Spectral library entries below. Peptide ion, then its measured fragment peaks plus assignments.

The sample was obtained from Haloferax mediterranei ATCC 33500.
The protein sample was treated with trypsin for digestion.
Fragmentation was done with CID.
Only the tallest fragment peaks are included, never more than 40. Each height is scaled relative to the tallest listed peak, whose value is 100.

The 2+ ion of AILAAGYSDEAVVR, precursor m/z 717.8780
	(86.097, 45) (Imm-L/I)
	(130.087, 44)
	(136.074, 36) (Imm-Y)
	(157.132, 73) (a2)
	(175.118, 42) (y1)
	(204.134, 26)
	(225.158, 40)
	(230.127, 24)
	(253.188, 34)
	(257.122, 26)
	(260.191, 39)
	(298.209, 100) (b3)
	(332.110, 27)
	(440.283, 59) (b5)
	(461.215, 29) (y8-NH3 2+)
	(497.308, 43) (b6)
	(536.170, 28)
	(572.370, 27)
	(582.272, 24)
	(607.800, 43)
	(618.002, 44)
	(625.810, 33) (y12 2+)
	(637.729, 24)
	(642.669, 37)
	(685.799, 94)
	(688.368, 35) (y6)
	(692.979, 42)
	(695.789, 35)
	(696.354, 91)
	(696.893, 34)
	(703.902, 33)
	(705.966, 29)
	(708.422, 33)
	(708.751, 44)
	(766.356, 29)
	(820.357, 32)
	(991.434, 26)
	(995.470, 68) (y9)
	(1066.516, 35) (y10)
	(1250.626, 30) (y12)
Certainty: highly likely

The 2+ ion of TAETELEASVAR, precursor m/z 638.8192
	(56.047, 20)
	(74.060, 26) (a1)
	(86.097, 39) (Imm-L/I)
	(120.063, 26)
	(143.117, 14)
	(145.097, 73) (a2)
	(155.082, 14) (b2-H2O)
	(173.091, 100) (b2)
	(201.087, 18) (int(AE))
	(207.099, 27)
	(231.096, 32) (int(ET))
	(246.155, 14) (y2)
	(254.112, 20)
	(302.138, 64) (b3)
	(313.153, 18)
	(348.106, 20)
	(350.884, 17)
	(365.127, 58)
	(366.123, 25)
	(432.262, 49) (y4)
	(433.260, 25)
	(441.188, 14)
	(496.192, 19)
	(503.291, 41) (y5)
	(504.224, 18)
	(514.213, 18) (b5-H2O)
	(532.216, 43) (b5)
	(552.780, 20) (y10 2+)
	(570.772, 14)
	(584.283, 18)
	(611.797, 18)
	(620.810, 26)
	(629.821, 33) (parent-H2O 2+)
	(632.336, 45) (y6)
	(745.423, 55) (y7)
	(874.454, 28) (y8)
	(939.415, 18)
	(975.511, 33) (y9)
	(976.503, 15)
	(1104.544, 22) (y10)
Certainty: highly likely

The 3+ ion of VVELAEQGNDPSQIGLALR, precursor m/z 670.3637
	(70.064, 51) (Imm-P)
	(72.080, 13) (Imm-V)
	(73.082, 17)
	(86.096, 62) (Imm-L/I)
	(101.070, 24) (Imm-Q)
	(102.054, 19) (Imm-E)
	(103.053, 14)
	(157.098, 15)
	(171.147, 46) (a2)
	(175.118, 28) (y1)
	(185.089, 15)
	(185.130, 13)
	(199.141, 65) (b2)
	(227.080, 15)
	(230.077, 24) (int(ND))
	(243.131, 15) (int(EL))
	(295.139, 14) (int(PSQ-H2O))
	(313.150, 18) (int(PSQ))
	(326.174, 14)
	(328.187, 41) (b3)
	(428.174, 13) (int(DPSQ))
	(441.266, 25) (b4)
	(469.282, 21) (y9-NH3 2+)
	(477.791, 26) (y9 2+)
	(510.145, 12)
	(512.304, 33) (b5)
	(529.344, 100) (y5)
	(544.193, 16)
	(615.224, 15)
	(636.275, 15)
	(638.571, 15)
	(641.353, 27) (b6)
	(642.429, 62) (y6)
	(662.349, 12)
	(743.823, 15)
	(749.372, 13) (y14 2+)
	(769.406, 17) (b7)
	(770.492, 17) (y7)
	(954.571, 33) (y9)
	(1055.494, 19) (b10)
Certainty: almost certain